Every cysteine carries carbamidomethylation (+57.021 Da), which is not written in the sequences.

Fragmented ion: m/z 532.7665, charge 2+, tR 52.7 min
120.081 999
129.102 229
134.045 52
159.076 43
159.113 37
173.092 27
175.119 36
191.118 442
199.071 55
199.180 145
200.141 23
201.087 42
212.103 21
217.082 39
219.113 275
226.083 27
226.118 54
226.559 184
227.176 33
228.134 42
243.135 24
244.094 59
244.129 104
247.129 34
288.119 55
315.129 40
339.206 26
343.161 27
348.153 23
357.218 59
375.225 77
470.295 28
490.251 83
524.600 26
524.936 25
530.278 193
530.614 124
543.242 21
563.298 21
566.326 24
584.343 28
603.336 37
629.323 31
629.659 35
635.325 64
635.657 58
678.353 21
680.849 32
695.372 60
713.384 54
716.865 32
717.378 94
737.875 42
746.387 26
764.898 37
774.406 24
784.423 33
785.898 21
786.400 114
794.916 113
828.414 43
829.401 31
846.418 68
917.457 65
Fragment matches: y1 at 134.045; y2 at 247.129; y3 at 375.225; y4 at 490.251; y5 at 603.336; y6 at 717.378; y7 at 846.418; y8 at 917.457; b2 at 219.113; b3 at 348.153; y7-H2O at 828.414; y7-NH3 at 829.401; a2 at 191.118; AE-CO internal at 173.092; NL-CO internal at 200.141; AE internal at 201.087; EN-H2O internal at 226.083; NL internal at 228.134; EN internal at 244.094; DK internal at 244.129; AEN internal at 315.129; NLD internal at 343.161; LDKL internal at 470.295; immonium F at 120.081
Best candidate: FAENLDKLD
Certainty: 0.99
Matched intensity: 54% | Taxon: Fervidobacterium changbaicum | Neutral mass: 1063.518 Da | Peptide ends: one end was not made by the enzyme

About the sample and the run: Sample source (organism): Fervidobacterium changbaicum. Conditions of this sample: strain: CBS-1; genome: CP026721. Digested with trypsin. Instrument for these spectra: Orbitrap Exploris 480.